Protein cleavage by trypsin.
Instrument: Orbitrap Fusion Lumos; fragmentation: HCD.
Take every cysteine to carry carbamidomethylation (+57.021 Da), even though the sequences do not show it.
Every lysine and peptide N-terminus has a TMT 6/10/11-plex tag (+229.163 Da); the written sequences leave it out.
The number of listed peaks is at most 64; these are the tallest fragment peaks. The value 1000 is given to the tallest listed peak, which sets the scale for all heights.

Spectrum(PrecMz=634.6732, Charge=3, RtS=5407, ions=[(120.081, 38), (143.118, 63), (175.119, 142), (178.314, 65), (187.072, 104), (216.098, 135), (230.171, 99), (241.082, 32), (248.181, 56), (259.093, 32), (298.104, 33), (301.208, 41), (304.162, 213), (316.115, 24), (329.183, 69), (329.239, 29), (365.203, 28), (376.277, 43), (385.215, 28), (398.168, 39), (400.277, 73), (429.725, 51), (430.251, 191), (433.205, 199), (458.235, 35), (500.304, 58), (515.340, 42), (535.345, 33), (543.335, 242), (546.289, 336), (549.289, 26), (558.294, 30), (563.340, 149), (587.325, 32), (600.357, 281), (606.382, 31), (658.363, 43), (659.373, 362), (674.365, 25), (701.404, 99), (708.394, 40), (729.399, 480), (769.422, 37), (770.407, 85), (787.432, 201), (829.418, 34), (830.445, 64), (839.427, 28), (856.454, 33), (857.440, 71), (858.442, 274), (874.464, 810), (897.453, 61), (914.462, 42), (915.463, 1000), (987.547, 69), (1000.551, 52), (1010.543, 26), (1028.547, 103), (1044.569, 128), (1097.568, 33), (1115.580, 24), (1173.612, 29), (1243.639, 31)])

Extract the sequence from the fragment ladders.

The precursor is at m/z 634.6732, its charge is 3+, and its neutral mass is 1900.998 Da.

Starting from water plus a proton (19.018), the y series reads from the C-terminus:
y1 175.119: +156.101 = R
y2 304.162: +129.043 = E
y3 433.205: +129.043 = E
y4 546.289: +113.084 = L/I
y5 659.373: +113.084 = L/I
y6 787.432: +128.059 = Q
y7 874.464: +87.032 = S
y8 987.547: +113.083 = L/I
y9 1044.569: +57.022 = G
y10 1173.612: +129.043 = E
Whole peptide (MH+) minus the last y ion: 728.39 = a gap of unknown composition

Beginning at a proton (1.007), read the b ions from the N-terminus:
b1 301.208: +300.201 = A with the terminal +229.16
b2 430.251: +129.043 = E
b3 543.335: +113.084 = L/I
b4 600.357: +57.022 = G
b5 729.399: +129.042 = E
b6 858.442: +129.043 = E
b7 915.463: +57.021 = G
b8 1028.547: +113.084 = L/I
b9 1115.580: +87.033 = S
b10 1243.639: +128.059 = Q

The peptide assignment is AEIGEEGISQLIEER, for which the calculated mass is 1900.994 Da. The ladders do not distinguish L from I.

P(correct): 99%
Peak labels: 915.463 b7 | 874.464 y7 | 729.399 b5 | 659.373 y5 | 546.289 y4 | 600.357 b4 | 858.442 b6 | 543.335 b3 | 304.162 y2 | 787.432 y6 | 433.205 y3 | 430.251 b2 | 175.119 y1 | 216.098 int. SQ | 1044.569 y9 | 187.072 int. GE | 1028.547 b8 | 230.171 whole tag | 701.404 a5 | 770.407 y6-17 | 857.440 y7-17 | 329.183 int. ISQ | 987.547 y8 | 830.445 a6 | 897.453 b7-18 | 1000.551 a8 | 515.340 a3 | 301.208 b1 | 769.422 y6-18 | 1097.568 b9-18 | 298.104 int. GEE-18 | 856.454 y7-18 | 241.082 int. EE-18 | 259.093 int. EE | 1243.639 b10 | 1173.612 y10 | 385.215 y6-18(2+) | 1010.543 b8-18 | 1115.580 b9 | 316.115 int. GEE